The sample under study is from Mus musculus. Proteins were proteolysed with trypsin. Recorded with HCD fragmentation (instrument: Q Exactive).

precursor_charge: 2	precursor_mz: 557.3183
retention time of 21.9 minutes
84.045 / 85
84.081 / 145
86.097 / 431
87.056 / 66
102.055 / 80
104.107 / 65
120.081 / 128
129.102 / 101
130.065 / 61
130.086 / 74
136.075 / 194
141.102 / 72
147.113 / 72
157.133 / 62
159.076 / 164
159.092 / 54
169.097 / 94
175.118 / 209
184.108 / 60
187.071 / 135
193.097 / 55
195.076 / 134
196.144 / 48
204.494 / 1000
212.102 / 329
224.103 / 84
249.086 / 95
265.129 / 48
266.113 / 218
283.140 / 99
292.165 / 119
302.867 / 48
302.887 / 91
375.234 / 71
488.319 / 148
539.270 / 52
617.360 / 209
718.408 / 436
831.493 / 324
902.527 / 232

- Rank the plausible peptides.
  1. NPALTELSLR (confident, 99%)

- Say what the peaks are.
  imm E-H2O at 84.05 | imm L/I at 86.10 | a1 at 87.06 | imm E at 102.06 | int(PA-CO) at 141.10 | int(PA) at 169.10 | y1 at 175.12 | a2 at 184.11 | b2-NH3 at 195.08 | b2 at 212.10 | b3-H2O at 265.13 | b3-NH3 at 266.11 | b3 at 283.14 | y3 at 375.23 | y4 at 488.32 | y5 at 617.36 | y6 at 718.41 | y7 at 831.49 | y8 at 902.53

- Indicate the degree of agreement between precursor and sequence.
  The m/z calculates to 557.3168, so the error is +2.8 ppm.